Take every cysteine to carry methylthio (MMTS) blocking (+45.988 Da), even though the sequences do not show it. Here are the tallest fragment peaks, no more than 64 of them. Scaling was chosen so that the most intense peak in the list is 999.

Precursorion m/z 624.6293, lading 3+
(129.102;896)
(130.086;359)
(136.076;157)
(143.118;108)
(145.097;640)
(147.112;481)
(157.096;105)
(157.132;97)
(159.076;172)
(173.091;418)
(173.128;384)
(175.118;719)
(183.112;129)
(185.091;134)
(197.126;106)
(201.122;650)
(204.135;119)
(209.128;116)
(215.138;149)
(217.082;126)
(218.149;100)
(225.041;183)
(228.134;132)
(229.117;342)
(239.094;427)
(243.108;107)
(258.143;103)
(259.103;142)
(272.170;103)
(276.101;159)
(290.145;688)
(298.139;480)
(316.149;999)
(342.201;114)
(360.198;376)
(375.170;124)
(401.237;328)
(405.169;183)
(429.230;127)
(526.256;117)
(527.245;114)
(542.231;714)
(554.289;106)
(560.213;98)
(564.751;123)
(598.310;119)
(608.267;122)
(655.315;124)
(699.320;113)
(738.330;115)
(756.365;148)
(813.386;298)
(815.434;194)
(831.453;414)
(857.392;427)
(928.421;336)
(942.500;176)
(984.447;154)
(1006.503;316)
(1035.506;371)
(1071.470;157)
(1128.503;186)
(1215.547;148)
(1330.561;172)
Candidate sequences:
  ISDILDSGSGNGTIHDDR - 0.99
Molecular formula: C75H122N24O32
Intensity explained: 49%
From protein: Zinc-regulated GTPase metalloprotein activator 1 (ZNG1, P53729)
Observed mass: 1870.866 Da
Order taken from the database: I1-S2, G10-N11
Fragment ions:
(129.102;896) (none)
(130.086;359) (none)
(136.076;157) (none)
(143.118;108) (none)
(145.097;640) (none)
(147.112;481) (none)
(157.096;105) (none)
(157.132;97) (none)
(159.076;172) (int. GT)
(173.091;418) (none)
(173.128;384) (a2)
(175.118;719) (y1)
(183.112;129) (b2-H2O)
(185.091;134) (none)
(197.126;106) (int. TI-H2O)
(201.122;650) (b2)
(204.135;119) (none)
(209.128;116) (none)
(215.138;149) (int. TI)
(217.082;126) (none)
(218.149;100) (none)
(225.041;183) (none)
(228.134;132) (none)
(229.117;342) (int. DI)
(239.094;427) (none)
(243.108;107) (none)
(258.143;103) (none)
(259.103;142) (int. SGN)
(272.170;103) (none)
(276.101;159) (none)
(290.145;688) (y2)
(298.139;480) (b3-H2O)
(316.149;999) (b3)
(342.201;114) (int. DIL)
(360.198;376) (none)
(375.170;124) (none)
(401.237;328) (a4)
(405.169;183) (y3)
(429.230;127) (b4)
(526.256;117) (none)
(527.245;114) (y10-H2O++)
(542.231;714) (y4)
(554.289;106) (none)
(560.213;98) (none)
(564.751;123) (y11++)
(598.310;119) (none)
(608.267;122) (y12++)
(655.315;124) (y5)
(699.320;113) (none)
(738.330;115) (none)
(756.365;148) (y6)
(813.386;298) (y7)
(815.434;194) (none)
(831.453;414) (none)
(857.392;427) (none)
(928.421;336) (none)
(942.500;176) (none)
(984.447;154) (y9)
(1006.503;316) (none)
(1035.506;371) (none)
(1071.470;157) (y10)
(1128.503;186) (y11)
(1215.547;148) (y12)
(1330.561;172) (y13)

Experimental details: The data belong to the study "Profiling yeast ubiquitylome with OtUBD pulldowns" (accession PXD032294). The sample analysed here came from Saccharomyces cerevisiae. The sample: material: whole cell lysate, affinity pulldown eluate; medium: YPD; time: mid-exponential phase. The peptides come from proteins digested with trypsin. Source instrument: Q Exactive.